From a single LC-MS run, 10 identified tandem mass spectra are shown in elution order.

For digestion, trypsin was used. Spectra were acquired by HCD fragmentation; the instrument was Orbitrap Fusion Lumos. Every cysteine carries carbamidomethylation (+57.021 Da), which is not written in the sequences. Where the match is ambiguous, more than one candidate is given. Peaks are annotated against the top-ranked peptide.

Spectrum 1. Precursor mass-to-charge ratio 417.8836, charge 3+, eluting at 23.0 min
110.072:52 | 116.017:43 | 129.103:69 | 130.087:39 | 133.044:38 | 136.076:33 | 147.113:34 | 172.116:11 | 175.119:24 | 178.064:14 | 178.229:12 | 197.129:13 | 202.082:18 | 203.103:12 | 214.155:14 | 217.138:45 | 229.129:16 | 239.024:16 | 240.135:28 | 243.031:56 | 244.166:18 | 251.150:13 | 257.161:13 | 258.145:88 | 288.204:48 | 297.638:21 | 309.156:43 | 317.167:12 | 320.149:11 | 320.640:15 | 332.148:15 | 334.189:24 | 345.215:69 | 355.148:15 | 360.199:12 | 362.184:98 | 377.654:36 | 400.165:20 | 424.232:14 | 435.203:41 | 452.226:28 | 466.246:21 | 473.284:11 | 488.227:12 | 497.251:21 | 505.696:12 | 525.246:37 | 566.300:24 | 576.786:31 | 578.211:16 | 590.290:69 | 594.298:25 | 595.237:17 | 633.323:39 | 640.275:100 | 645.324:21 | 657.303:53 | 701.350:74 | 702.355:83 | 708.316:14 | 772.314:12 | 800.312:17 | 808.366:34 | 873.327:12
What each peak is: y1 +K at 147.113, y3 +PT at 345.215, y7 at 701.350, y11(2+) at 576.786, y1-H2O at 129.103, y1-NH3 at 130.087, immonium H at 110.072
Leading candidate: VSNLHPGSDPTK [fairly confident]
Precursor error: +2.8 ppm; Bond coverage: 4 of 11; Residues the ladder does not order: S2-H5, P6-D9, P10-T11

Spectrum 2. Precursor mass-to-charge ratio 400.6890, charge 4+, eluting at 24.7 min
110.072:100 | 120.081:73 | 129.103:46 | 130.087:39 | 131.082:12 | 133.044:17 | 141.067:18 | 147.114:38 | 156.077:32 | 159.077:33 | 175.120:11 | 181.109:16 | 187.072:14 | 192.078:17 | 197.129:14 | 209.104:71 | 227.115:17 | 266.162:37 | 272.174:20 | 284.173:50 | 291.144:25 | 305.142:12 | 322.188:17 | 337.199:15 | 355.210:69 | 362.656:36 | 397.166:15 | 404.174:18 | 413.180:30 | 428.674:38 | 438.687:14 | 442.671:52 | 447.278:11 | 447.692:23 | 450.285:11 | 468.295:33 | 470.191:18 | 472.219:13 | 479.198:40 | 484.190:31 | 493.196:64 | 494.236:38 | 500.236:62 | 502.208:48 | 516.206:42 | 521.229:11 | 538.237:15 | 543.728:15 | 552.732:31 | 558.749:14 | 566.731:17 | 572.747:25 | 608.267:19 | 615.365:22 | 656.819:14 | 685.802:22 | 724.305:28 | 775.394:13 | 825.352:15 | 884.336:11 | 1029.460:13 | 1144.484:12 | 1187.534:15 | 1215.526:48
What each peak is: y1 +K at 147.114, y2 +H at 284.173, y3 +A at 355.210, y4 +L at 468.295, y5 +F at 615.365, y6 +C at 775.394, y10(2+) at 656.819, y12(3+) +GE at 500.236, b2 +TG at 159.077, b7 at 825.352, b7(2+) at 413.180, b8(2+) +C at 493.196, b9(2+) +F at 566.731, y1-H2O at 129.103, y1-NH3 at 130.087, y2-H2O at 266.162, y3-H2O at 337.199, y4-H2O at 450.285, b2-H2O at 141.067, b7-H2O(2+) at 404.174, b8-H2O(2+) at 484.190, a2 at 131.082, internal AH-CO at 181.109, internal GE at 187.072, internal AH at 209.104, internal LAH at 322.188, internal GEER at 472.219, internal ERHD at 538.237, immonium H at 110.072, immonium F at 120.081, immonium C(cam) at 133.044
Leading candidate: TGEERHDCFLAHK [confident]
Precursor error: +0.6 ppm; Bond coverage: 9 of 12; Residues the ladder does not order: E4-D7

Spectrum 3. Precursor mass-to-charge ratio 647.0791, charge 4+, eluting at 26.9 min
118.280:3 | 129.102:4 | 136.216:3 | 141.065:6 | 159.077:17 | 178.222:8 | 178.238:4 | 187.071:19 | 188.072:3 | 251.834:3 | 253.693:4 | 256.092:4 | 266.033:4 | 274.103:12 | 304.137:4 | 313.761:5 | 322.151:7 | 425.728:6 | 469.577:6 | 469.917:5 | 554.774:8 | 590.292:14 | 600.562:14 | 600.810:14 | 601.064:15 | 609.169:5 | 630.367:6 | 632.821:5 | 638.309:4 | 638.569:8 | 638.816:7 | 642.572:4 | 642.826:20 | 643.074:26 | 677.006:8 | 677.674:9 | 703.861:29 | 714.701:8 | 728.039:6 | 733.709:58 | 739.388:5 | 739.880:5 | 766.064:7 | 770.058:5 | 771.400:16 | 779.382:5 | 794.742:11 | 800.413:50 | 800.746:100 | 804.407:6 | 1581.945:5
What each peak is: y13(2+) at 703.861, y13(3+) at 469.577, y14(2+) +A at 739.388, y18(3+) at 677.006, y19(3+) +I at 714.701, y20(3+) +G at 733.709, y21(3+) +L at 771.400, y22(3+) +S at 800.413, y22(4+) at 600.562, y23(4+) +E at 632.821, b2 +GE at 187.071, b3 +S at 274.103, b8(2+) at 425.728, b10(2+) +EE at 554.774, b11(2+) +A at 590.292, b12(2+) +P at 638.816, y1-H2O at 129.102, b3-H2O at 256.092, a2 at 159.077, precursor-H2O(4+) at 642.572, precursor-NH3(4+) at 642.826, y22(4+) iso1 at 600.810, y22(4+) iso2 at 601.064, precursor-NH3(4+) iso1 at 643.074, y22(3+) iso1 at 800.746
Leading candidate: GESLGIRHEEAPGHRPTTNPNTSK [fairly confident]
Precursor error: +5.0 ppm; Bond coverage: 10 of 23; Residues the ladder does not order: R7-H8, G13-K24

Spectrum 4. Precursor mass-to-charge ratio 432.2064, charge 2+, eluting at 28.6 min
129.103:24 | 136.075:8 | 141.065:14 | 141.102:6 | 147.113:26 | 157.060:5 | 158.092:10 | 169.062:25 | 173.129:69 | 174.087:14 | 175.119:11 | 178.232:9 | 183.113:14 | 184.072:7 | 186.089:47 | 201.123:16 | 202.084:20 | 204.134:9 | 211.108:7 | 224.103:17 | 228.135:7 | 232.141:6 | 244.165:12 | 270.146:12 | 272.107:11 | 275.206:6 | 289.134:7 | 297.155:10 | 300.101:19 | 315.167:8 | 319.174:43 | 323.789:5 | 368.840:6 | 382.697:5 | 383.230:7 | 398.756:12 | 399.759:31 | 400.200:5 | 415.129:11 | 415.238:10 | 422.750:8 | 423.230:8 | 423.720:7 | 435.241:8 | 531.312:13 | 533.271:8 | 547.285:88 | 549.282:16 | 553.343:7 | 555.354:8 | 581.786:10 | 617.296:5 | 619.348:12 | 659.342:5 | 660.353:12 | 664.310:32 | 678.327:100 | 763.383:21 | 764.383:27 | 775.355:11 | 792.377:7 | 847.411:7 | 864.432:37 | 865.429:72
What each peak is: y1 +R at 175.119, y2 +G at 232.141, y3 +S at 319.174, y5 +DL at 547.285, y6 +M at 678.327, y7 +N at 792.377, b2 +AN at 186.089, b2-NH3 at 169.062, b3-NH3 at 300.101, b4-NH3 at 415.129, a2 at 158.092, a3 at 289.134
Leading candidate: ANMDLSGR [confident]
Precursor error: +1.8 ppm; Bond coverage: 6 of 7; Residues the ladder does not order: D4-L5
Likely interfering peptide: INSITVDNCKK, charge 3, m/z 431.23; its peaks: y1 at 147.113, b2 at 228.135, b3 at 315.167, y3 at 435.241, y4 at 549.282, y5 at 664.310, y6 at 763.383, y7 at 864.432

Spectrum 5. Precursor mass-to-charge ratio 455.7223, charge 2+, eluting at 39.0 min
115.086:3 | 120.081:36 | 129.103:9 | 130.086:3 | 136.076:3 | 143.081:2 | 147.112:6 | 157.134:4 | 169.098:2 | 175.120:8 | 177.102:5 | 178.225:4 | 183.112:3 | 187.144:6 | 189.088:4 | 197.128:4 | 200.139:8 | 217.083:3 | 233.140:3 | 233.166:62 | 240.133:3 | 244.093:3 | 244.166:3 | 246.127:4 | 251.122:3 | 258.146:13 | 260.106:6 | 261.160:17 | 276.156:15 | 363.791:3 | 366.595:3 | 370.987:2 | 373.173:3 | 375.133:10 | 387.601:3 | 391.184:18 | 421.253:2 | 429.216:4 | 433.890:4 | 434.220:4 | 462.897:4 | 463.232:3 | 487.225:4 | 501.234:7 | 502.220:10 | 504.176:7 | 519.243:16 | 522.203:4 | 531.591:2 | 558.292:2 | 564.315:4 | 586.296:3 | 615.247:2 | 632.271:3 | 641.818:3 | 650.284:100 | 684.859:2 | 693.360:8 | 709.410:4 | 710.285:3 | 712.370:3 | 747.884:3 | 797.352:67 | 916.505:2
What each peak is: y1 +K at 147.112, y2 +E at 276.156, y3 +D at 391.184, y4 +Q at 519.243, y5 +M at 650.284, y6 +F at 797.352, b2 +LF at 261.160, y1-H2O at 129.103, y1-NH3 at 130.086, y2-H2O at 258.146, y3-H2O at 373.173, y4-H2O at 501.234, y4-NH3 at 502.220, y4-H2O(2+) at 251.122, y5-H2O at 632.271, a2 at 233.166, internal QD at 244.093, internal MQ at 260.106, internal MQD at 375.133, internal MQDE at 504.176, internal FMQD at 522.203, immonium F at 120.081
Leading candidate: LFMQDEK [confident]
Precursor error: +3.8 ppm; Bond coverage: 6 of 6; Residues the ladder does not order: none

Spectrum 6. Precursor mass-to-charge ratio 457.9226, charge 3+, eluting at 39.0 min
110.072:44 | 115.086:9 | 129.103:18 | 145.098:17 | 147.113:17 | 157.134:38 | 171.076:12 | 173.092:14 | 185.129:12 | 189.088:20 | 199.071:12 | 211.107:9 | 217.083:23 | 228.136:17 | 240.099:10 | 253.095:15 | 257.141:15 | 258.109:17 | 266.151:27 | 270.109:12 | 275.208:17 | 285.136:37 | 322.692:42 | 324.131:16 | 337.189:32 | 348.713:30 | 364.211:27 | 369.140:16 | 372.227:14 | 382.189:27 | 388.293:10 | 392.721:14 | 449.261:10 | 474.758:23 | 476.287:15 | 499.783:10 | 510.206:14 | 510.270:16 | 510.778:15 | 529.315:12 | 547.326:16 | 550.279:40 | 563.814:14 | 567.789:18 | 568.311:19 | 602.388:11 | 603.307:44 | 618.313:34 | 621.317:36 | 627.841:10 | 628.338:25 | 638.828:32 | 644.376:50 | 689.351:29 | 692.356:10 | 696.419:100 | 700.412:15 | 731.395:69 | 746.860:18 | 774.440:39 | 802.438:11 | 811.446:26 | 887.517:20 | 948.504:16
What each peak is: y1 +K at 147.113, y2 +K at 275.208, y3 +I at 388.293, y5 +DV at 602.388, y7 +GD at 774.440, y8 +L at 887.517, b2 +VQ at 228.136, y1-H2O at 129.103, y9-NH3(2+) at 499.783, y10-H2O(2+) at 563.814, y11-H2O(2+) at 627.841, y11-NH3(2+) at 628.338, b2-NH3 at 211.107
Leading candidate: VQEQLGDDVIKK [fairly confident]
Precursor error: +3.9 ppm; Bond coverage: 7 of 11; Residues the ladder does not order: V1-Q2, E3-Q4, G6-D7, D8-V9
Likely interfering peptide: HFPPAAATDTAADAHDPARPGAK, charge 5, m/z 457.83; its peaks: b2 at 285.136, y4 at 372.227, b3 at 382.189, b5 at 550.279, b6 at 621.317, b7 at 692.356, y7 at 696.419, y8 at 811.446, y9 at 948.504

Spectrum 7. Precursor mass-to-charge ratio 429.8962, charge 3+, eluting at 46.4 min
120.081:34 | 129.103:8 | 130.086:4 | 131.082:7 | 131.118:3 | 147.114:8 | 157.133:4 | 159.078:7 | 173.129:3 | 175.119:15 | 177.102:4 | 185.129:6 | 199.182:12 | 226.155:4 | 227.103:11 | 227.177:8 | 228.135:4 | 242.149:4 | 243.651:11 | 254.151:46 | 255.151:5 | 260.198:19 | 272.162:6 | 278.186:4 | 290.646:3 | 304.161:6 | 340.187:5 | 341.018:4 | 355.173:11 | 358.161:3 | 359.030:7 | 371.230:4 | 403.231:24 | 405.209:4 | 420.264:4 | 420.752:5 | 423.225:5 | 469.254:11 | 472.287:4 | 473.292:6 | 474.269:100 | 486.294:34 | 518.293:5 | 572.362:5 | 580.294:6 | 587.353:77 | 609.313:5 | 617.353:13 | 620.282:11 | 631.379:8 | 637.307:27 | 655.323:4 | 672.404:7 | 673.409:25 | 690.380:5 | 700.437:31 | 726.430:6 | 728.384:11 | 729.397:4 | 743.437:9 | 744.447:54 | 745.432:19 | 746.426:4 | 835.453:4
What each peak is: y1 +K at 147.114, y2 +L at 260.198, y4 +PE at 486.294, y4(2+) at 243.651, y6 +GF at 690.380, b6 at 655.323, y1-H2O at 129.103, y1-NH3 at 130.086, y3-H2O at 371.230, b3-H2O at 355.173, b5-H2O at 580.294, b5-H2O(2+) at 290.646, b6-H2O at 637.307, internal PEL at 340.187, internal SRPQ at 469.254, immonium F at 120.081
Leading candidate: ESRPQGFPELK [confident]
Precursor error: +3.8 ppm; Bond coverage: 5 of 10; Residues the ladder does not order: E1-Q5, P8-E9

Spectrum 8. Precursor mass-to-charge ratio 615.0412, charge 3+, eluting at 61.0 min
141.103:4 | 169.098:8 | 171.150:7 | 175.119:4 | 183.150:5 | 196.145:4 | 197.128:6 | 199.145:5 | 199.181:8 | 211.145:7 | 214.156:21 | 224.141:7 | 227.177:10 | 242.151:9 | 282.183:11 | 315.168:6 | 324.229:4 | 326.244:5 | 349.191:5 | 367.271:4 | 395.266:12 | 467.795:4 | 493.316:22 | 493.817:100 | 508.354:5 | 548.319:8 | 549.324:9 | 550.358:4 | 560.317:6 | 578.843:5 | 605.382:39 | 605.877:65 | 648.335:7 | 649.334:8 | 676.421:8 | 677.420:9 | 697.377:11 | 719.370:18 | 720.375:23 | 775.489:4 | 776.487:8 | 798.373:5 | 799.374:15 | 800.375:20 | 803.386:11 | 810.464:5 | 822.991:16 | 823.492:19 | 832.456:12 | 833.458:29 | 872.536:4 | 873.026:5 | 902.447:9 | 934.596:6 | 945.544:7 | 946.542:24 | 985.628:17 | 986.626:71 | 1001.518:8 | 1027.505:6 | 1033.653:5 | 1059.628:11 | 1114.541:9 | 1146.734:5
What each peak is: y1 +R at 175.119, y5 at 560.317, y6 +H at 697.377, y6(2+) at 349.191, y7 +L at 810.464, y15(2+) at 822.991, y16(2+) +V at 872.536, b2 +VV at 199.145, b9 at 934.596, b9(2+) at 467.795, b10 +V at 1033.653, b11 +L at 1146.734, b6-NH3 at 605.382, b7-NH3 at 676.421, a2 at 171.150, y15(2+) iso1 at 823.492
Leading candidate: VVAVRPAIQVLHNTGLR [fairly confident]
Precursor error: +3.6 ppm; Bond coverage: 7 of 16; Residues the ladder does not order: A3-Q9, N13-L16
Likely interfering peptide: APILIATDVASR, charge 2, m/z 613.86; its peaks: b2 at 169.098, b3 at 282.183, b4 at 395.266, b5 at 508.354, y6 at 648.335, y7 at 719.370, y8 at 832.456, y9 at 945.544

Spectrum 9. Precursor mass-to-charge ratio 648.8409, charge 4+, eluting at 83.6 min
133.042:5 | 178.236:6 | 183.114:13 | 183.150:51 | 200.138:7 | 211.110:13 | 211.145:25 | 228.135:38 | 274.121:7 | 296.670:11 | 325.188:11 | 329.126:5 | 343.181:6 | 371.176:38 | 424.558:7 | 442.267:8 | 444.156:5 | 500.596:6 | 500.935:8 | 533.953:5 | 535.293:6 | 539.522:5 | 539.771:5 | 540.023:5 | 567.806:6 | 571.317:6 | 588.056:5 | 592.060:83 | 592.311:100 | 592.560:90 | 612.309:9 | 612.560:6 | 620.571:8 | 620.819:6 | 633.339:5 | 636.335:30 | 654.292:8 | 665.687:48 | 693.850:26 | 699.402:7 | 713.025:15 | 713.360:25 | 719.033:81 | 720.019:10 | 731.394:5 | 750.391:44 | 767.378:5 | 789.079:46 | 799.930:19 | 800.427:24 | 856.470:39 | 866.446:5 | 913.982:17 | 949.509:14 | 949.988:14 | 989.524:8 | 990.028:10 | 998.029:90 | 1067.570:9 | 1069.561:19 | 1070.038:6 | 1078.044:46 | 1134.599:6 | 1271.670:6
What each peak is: y4(2+) at 296.670, y9 at 1134.599, y9(2+) at 567.806, y10 +H at 1271.670, y10(2+) at 636.335, y10(3+) at 424.558, y11(2+) +D at 693.850, y12(2+) +I at 750.391, y12(3+) at 500.596, y13(2+) +V at 799.930, y14(2+) +L at 856.470, y14(3+) at 571.317, y15(2+) +D at 913.982, y16(2+) +A at 949.509, y16(3+) at 633.339, y17(2+) +P at 998.029, y17(3+) at 665.687, y18(2+) +C at 1078.044, y18(3+) at 719.033, y20(3+) +PI at 789.079, y20(4+) at 592.060, y21(4+) +N at 620.571, b2 +IN at 228.135, b3 +P at 325.188, y17-NH3(2+) at 989.524, b2-NH3 at 211.110, a2 at 200.138, internal PI-CO at 183.150, internal PI at 211.145, internal IC at 274.121, internal PIC at 371.176, internal CPAD at 444.156, internal PICPAD at 654.292, immonium C(cam) at 133.042, y12(3+) iso1 at 500.935, y20(4+) iso1 at 592.311, y20(4+) iso2 at 592.560, y21(4+) iso1 at 620.819, y13(2+) iso1 at 800.427, y17-NH3(2+) iso1 at 990.028
Leading candidate: INPICPADLVIDHSIQVDFNRR [confident]
Precursor error: +2.6 ppm; Bond coverage: 14 of 21; Residues the ladder does not order: S14-D18, F19-R22

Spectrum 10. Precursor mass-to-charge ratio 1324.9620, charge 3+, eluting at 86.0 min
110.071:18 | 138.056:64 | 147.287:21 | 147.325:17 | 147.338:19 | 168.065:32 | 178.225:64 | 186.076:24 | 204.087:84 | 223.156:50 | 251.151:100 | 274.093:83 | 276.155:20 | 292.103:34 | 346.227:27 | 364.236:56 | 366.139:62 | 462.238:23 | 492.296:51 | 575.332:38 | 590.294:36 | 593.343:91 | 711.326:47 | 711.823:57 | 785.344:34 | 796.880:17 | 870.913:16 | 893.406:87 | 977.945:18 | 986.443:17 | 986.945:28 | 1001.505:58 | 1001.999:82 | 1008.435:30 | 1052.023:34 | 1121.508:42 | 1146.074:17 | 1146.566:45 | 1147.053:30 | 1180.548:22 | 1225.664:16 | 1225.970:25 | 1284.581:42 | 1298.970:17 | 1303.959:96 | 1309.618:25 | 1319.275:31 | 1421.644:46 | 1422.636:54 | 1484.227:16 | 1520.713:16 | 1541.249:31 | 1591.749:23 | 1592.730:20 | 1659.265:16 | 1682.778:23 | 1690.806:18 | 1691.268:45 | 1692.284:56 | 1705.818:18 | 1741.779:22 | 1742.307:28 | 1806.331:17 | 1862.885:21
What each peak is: y2 +EK at 276.155, y3 +W at 462.238, y4 +Q at 590.294, y7 +STD at 893.406, y8 +D at 1008.435, y9 +L at 1121.508, y10 +Y at 1284.581, y11 +H at 1421.644, y11(2+) at 711.326, y12 +V at 1520.713, y13 +A at 1591.749, y17(2+) at 1001.505, y18(2+) +T at 1052.023, y20(2+) +GM at 1146.074, b2 +HL at 251.151, b3 +I at 364.236, b4 +Q at 492.296, b5 +T at 593.343, b11 at 1180.548, b13 +QN at 1422.636, b13(2+) at 711.823, b14(2+) +M[Oxidation] at 785.344, b15 +I at 1682.778, b18(2+) +GMT at 986.443, b31(2+) at 1692.284, b3-H2O at 346.227, b5-H2O at 575.332, b18-NH3(2+) at 977.945, a2 at 223.156, precursor-NH3(3+) at 1319.275, immonium H at 110.071, b18(2+) iso1 at 986.945, y17(2+) iso1 at 1001.999, y20(2+) iso1 at 1146.566
Leading candidate: HLIQTPSGCGEQNM[Oxidation]IGMTPTVIAVHYLDSTDQWEK [fairly confident]
Precursor error: +3.8 ppm; Bond coverage: 20 of 34; Residues the ladder does not order: H1-L2, P6-E11, Q12-N13, G16-M17, P19-I22, S29-D31, E34-K35